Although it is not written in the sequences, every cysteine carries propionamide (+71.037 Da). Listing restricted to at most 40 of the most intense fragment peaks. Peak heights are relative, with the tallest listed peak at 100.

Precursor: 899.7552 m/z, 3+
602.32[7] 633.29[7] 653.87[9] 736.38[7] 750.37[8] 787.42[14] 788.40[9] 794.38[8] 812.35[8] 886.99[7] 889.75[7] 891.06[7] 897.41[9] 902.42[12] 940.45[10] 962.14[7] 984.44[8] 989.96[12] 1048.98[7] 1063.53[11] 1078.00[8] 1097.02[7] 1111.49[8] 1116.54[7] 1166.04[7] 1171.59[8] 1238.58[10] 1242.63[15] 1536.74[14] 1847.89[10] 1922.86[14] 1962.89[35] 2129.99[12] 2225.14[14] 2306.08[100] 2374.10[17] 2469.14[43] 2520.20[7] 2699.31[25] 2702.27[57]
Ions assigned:
y19: 2306.08
y20 +Y: 2469.14
b5: 602.32
Peptide call: VEYPIMYSTDPENGHIFNCIQR (confidence 0.55); or DTAEPNWNELDPQALQDRDWQR (confidence 0.10)
Measured neutral mass: 2696.244 Da

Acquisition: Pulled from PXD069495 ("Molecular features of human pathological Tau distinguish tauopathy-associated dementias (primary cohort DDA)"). The sample was prepared from Homo sapiens. Recorded for this sample: material: cerebral cortex; clinical group: chronic traumatic encephalopathy; extract: sarkosyl-insoluble fraction. The peptides come from proteins digested with trypsin. Mass spectrometer used: timsTOF Pro.